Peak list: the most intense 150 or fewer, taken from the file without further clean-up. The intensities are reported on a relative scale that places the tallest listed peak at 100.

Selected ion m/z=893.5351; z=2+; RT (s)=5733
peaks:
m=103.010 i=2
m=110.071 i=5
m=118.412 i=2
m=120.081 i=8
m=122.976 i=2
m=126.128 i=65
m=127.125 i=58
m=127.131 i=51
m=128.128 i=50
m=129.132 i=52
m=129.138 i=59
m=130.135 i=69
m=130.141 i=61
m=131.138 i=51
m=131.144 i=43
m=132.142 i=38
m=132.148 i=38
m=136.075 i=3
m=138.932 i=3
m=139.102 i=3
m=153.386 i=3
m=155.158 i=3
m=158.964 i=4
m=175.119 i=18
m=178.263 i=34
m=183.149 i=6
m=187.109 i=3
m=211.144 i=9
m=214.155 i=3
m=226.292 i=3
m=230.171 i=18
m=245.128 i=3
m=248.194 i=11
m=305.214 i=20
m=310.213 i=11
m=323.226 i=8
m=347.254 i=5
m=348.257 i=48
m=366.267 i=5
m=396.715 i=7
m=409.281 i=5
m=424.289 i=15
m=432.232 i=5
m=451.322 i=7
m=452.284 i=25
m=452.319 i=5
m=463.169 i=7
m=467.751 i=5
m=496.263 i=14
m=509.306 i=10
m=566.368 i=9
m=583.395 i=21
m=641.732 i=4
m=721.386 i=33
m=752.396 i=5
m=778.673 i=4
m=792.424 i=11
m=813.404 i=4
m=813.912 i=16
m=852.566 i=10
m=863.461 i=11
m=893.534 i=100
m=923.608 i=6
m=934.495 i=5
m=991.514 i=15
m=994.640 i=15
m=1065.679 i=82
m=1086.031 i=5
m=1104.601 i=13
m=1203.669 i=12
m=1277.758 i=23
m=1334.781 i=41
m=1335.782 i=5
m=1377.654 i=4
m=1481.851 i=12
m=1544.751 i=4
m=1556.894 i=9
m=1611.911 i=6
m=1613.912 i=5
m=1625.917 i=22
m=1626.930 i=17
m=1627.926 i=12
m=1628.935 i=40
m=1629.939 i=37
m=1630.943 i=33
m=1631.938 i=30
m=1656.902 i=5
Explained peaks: y1 +R (175.119), y5 (583.395), y8 +GLV (852.566), y9 +A (923.608), y10 +A (994.640), y11 +A (1065.679), y13 +PD (1277.758), y14 +G (1334.781), b1 +(+304.21)-F (452.284), b2 +G (509.306), b4 +PD (721.386), b5 +A (792.424), b6 +A (863.461), b7 +A (934.495), b8 +G (991.514), b9 +L (1104.601), b10 +V (1203.669), y5-NH3 (566.368), a1 (424.289), prec^2 (893.534), int PL-CO (183.149), int PL (211.144), int LVP (310.213), int VPLV (409.281), immonium F (120.081), tag ion (305.214), reporter (126.128), reporter (127.125), reporter (127.131), reporter (128.128), reporter (129.132), reporter (129.138), reporter (130.135), reporter (130.141), reporter (131.138), reporter (131.144), reporter (132.142), reporter (132.148), y14 isotope (1335.782)
Top candidate: (+304.21)-FGPDAAAGLVPLVVR
Estimated probability: 99%
Modified residues: a TMTpro tag on the N-terminus
Calculated monoisotopic mass: 1785.0473 Da
Matched intensity: 70%
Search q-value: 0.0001
Residues the ladder does not order: P3-D4, P11-V14

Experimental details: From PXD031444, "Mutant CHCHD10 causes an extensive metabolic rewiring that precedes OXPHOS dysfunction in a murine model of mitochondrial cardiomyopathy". Sample organism: Mus musculus. Protein cleavage by trypsin. Instrument used: Orbitrap Fusion Lumos. Fragmentation used: HCD.